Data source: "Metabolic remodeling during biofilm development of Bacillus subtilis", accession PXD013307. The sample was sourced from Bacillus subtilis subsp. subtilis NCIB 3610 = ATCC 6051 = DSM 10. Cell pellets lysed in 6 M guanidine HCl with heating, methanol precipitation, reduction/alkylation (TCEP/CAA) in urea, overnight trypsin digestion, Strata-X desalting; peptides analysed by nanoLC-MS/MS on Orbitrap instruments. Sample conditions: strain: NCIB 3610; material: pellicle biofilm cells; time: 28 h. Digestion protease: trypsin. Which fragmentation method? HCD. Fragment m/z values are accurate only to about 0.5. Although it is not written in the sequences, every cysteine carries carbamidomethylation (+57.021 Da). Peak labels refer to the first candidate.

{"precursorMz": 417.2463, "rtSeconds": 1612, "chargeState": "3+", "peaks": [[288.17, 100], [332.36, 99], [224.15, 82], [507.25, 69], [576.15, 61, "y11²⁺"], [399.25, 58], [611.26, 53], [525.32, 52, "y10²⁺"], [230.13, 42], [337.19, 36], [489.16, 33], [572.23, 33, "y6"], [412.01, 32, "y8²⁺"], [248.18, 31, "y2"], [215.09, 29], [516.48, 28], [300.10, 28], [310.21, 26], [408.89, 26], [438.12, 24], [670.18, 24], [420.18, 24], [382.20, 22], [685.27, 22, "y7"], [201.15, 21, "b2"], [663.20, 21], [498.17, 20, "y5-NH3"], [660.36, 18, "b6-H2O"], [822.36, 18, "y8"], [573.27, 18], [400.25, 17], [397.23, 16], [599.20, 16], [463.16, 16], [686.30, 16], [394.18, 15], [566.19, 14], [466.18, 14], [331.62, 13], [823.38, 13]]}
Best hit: VTQVHLGPAVTK
Certainty: 99%
Calculated monoisotopic mass: 1248.7190 Da; Share of listed intensity explained: 24%; Bonds covered: 6 of 11; Protein match: DNA translocase SpoIIIE (spoIIIE, P21458); Protein's organism: Bacillus subtilis